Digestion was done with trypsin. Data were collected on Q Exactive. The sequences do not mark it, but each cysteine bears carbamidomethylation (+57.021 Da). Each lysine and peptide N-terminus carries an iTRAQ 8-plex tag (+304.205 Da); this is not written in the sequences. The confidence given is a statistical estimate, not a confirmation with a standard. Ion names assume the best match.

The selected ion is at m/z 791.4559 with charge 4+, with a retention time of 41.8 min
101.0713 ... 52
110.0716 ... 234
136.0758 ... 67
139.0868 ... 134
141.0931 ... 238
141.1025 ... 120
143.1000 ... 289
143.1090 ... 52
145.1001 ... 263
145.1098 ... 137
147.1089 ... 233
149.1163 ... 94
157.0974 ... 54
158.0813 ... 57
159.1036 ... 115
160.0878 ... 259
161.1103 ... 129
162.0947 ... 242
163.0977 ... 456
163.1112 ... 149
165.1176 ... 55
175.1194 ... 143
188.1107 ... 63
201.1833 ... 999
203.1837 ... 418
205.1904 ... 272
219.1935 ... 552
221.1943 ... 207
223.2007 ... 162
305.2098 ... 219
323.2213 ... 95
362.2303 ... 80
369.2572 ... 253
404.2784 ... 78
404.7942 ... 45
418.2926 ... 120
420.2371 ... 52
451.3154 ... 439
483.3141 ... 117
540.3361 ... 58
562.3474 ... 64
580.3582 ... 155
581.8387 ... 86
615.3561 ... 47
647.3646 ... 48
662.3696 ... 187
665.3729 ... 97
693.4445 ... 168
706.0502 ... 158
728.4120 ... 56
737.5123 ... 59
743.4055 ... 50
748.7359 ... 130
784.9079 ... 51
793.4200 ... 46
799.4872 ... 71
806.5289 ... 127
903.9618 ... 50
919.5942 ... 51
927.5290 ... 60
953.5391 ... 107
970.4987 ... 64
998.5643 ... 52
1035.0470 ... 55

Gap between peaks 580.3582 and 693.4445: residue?
Gap 113.0863: leucine or isoleucine (L/I), residue mass 113.0841.

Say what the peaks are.
y1 +K (451.3154); y2 +E (580.3582); y3 +L (693.4445); y4 +L (806.5289); b1 +K (737.5123); b1²⁺ (369.2572); b3²⁺ +VE (483.3141); b4²⁺ +N (540.3361); b6²⁺ +ED (662.3696); b8²⁺ +MN (784.9079); b10³⁺ +KD (706.0502); b11³⁺ +Q (748.7359); y2-H2O (562.3474); imm(Q) (101.0713); intact tag (305.2098)

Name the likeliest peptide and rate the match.
KVENEDMNKDQILLEK
Confidence in the match: 99%

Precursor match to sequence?
With a calculated m/z of 791.4583, the error comes to -3.0 ppm.